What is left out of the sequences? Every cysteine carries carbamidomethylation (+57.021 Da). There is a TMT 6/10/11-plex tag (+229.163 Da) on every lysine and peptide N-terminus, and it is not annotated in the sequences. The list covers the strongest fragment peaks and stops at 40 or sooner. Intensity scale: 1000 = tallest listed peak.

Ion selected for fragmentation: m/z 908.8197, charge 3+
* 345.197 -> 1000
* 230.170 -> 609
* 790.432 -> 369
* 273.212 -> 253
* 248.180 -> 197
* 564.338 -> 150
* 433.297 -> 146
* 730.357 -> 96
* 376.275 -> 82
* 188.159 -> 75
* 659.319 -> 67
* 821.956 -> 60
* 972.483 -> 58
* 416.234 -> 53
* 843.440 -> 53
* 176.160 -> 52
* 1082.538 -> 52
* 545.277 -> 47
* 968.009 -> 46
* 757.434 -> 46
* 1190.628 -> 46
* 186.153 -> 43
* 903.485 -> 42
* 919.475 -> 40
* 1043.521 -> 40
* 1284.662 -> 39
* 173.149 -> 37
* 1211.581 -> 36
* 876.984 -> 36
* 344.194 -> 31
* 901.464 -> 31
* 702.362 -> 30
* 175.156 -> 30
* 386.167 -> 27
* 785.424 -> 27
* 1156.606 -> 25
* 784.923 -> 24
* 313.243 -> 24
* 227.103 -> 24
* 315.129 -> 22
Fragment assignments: y1 = 376.275, y2 = 433.297, y3 = 564.338, y5 = 790.432, y6 = 919.475, y7 = 1082.538, y8 = 1211.581, y9++ = 784.923, y11++ = 876.984, y17++ = 1190.628, b1 = 345.197, b2 = 416.234, b3 = 545.277, b4 = 659.319, b5 = 730.357, b6 = 843.440, b7 = 972.483, b8 = 1043.521, b9 = 1156.606, b10++ = 757.434, b11++ = 821.956, b12++ = 903.485, b13++ = 968.009, y6-H2O = 901.464, a5 = 702.362, internal-EP = 227.103, internal-AEN = 315.129, internal-AENA = 386.167, tag ion = 230.170, y9++ isotope = 785.424
Best hit: N(deam)AENAIEALKEYEPEMGK
Probability correct: 0.99
Alternative assignments: -
Mods: deamidation on N1
Monoisotopic mass: 2723.4296 Da
Precursor error: +2.8 ppm
Explained intensity: 81%
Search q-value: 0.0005
Neutral mass: 2723.437 Da

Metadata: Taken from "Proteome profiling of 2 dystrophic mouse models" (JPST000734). Material from Mus musculus was analysed. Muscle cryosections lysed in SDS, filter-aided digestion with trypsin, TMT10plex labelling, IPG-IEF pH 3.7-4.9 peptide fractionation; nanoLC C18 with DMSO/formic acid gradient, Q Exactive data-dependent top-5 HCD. Sample conditions: strain: C57BL/6 background; material: tibialis anterior muscle; health: mixed: healthy and Duchenne muscular dystrophy models; multiplexed genotypes: wild type, mdx, mdx52 (3 mice each); fraction: IEF fraction 22. The peptides result from digestion with trypsin. Fragmentation was carried out by HCD, with Q Exactive as the instrument.